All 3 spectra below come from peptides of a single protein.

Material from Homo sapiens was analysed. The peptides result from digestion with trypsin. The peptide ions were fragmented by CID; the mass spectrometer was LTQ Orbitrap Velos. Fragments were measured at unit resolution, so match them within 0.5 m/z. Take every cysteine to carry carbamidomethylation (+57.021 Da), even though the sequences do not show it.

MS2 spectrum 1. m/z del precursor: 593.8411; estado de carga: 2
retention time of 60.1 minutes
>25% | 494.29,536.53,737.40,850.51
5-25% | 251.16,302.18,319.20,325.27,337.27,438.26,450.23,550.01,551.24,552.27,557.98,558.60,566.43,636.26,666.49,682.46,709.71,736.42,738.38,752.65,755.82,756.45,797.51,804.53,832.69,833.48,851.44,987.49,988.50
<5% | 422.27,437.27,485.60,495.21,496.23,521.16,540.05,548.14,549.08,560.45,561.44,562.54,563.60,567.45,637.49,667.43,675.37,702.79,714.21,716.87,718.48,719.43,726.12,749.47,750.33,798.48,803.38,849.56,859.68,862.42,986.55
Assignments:
- 325.27: y(3)
- 438.26: y(4)
- 551.24: y(5)
- 666.49: y(6)
- 737.40: y(7)
- 850.51: y(8)
- 987.49: y(9)
- 494.29: y(9) 2+
- 337.27: b(3)
- 450.23: b(4)
- 521.16: b(5)
- 636.26: b(6)
- 749.47: b(7)
- 862.42: b(8)
- 319.20: b(3)-H2O
- 422.27: a(4)
- 667.43: y(6) isotope
- 738.38: y(7) isotope
- 851.44: y(8) isotope
- 988.50: y(9) isotope
Interpretation: AQHLADILSSK[Label:2H(4)]
Certainty: high, 99%

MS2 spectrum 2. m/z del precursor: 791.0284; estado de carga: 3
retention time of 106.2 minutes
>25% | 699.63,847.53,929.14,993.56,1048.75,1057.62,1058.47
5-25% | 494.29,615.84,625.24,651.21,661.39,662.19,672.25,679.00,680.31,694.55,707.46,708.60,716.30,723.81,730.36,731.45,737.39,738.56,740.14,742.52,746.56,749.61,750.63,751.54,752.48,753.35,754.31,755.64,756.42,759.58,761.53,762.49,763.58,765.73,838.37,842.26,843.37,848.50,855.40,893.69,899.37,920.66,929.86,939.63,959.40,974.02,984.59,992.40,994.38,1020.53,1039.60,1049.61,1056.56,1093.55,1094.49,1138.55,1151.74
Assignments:
- 494.29: y(4)
- 680.31: y(5)
- 843.37: y(6)
- 1093.55: y(8)
- 615.84: y(9) 2+
- 730.36: y(12) 2+
- 765.73: y(13) 2+
- 847.53: y(14) 2+
- 929.14: y(15) 2+
- 993.56: y(16) 2+
- 1057.62: y(17) 2+
- 939.63: b(15) 2+
- 984.59: y(16)-H2O 2+
- 1094.49: y(8) isotope
Interpretation: AWQEYYAAASHSYYWNAQR[Label:13C(6)]
Certainty: high, 99%

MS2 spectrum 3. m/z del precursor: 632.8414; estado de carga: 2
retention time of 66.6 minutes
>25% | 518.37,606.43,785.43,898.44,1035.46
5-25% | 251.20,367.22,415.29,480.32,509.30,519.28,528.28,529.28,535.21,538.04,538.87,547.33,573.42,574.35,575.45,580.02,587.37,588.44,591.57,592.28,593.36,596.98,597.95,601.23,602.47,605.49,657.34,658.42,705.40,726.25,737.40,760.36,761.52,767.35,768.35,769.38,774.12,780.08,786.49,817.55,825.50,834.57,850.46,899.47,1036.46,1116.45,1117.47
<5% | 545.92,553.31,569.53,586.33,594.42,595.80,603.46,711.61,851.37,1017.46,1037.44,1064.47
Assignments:
- 415.29: y(3)
- 528.28: y(4)
- 657.34: y(5)
- 785.43: y(6)
- 898.44: y(7)
- 1035.46: y(8)
- 518.37: y(8) 2+
- 367.22: b(3)
- 480.32: b(4)
- 737.40: b(6)
- 850.46: b(7)
- 251.20: y(2)-NH3
- 767.35: y(6)-H2O
- 768.35: y(6)-NH3
- 1017.46: y(8)-H2O
- 573.42: y(9)-H2O 2+
- 529.28: y(4) isotope
- 658.42: y(5) isotope
- 769.38: y(6)-NH3 isotope
- 786.49: y(6) isotope
- 899.47: y(7) isotope
- 1036.46: y(8) isotope
Interpretation: TQHLQELFSR[Label:13C(6)]
Certainty: high, 99%

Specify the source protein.
Probable ATP-dependent RNA helicase DDX20 (DDX20, Q9UHI6).

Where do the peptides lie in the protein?
TQHLQELFSR (297-306), AQHLADILSSK (322-332), AWQEYYAAASHSYYWNAQR (783-801).

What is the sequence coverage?
The peptides cover 40 of the 824 residues, i.e. 5%.